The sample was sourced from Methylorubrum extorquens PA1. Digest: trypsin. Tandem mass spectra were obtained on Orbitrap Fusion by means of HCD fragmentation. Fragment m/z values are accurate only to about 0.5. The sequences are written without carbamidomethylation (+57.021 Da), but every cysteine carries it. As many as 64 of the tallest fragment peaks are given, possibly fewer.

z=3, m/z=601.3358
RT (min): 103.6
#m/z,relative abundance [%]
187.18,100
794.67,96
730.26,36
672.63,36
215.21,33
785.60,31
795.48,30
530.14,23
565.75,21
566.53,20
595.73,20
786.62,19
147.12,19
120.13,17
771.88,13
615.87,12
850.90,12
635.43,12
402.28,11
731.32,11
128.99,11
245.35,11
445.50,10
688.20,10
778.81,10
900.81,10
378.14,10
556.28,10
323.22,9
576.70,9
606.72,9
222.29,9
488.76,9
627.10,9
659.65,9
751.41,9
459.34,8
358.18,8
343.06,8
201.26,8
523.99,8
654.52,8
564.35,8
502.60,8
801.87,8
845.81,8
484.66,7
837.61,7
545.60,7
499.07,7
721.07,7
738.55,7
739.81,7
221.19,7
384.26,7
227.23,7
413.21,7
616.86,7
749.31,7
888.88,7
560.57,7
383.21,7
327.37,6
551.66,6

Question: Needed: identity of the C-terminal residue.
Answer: K (lysine).

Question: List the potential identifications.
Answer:
* TLEDLVKDMLRPMLK (confidence 0.99)

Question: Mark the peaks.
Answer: y1 147.12; a2 187.18; b2 215.21; y9 3+ 378.14; b4 459.34; y8 2+ 502.60; y13 3+ 530.14; p-H2O 3+ 595.73; y10 2+ 615.87; y11 2+ 672.63; y12-H2O 2+ 721.07; y12 2+ 730.26; b13 2+ 771.88; y13-H2O 2+ 785.60; y13 2+ 794.67; y14 2+ 850.90

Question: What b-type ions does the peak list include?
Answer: b2, b4 and b13.

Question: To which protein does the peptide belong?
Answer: DUF2497 domain-containing protein (KEC54_26845, A0AAX3WGY9), residues 158 to 172 (not unique: other genes encoding it, 2).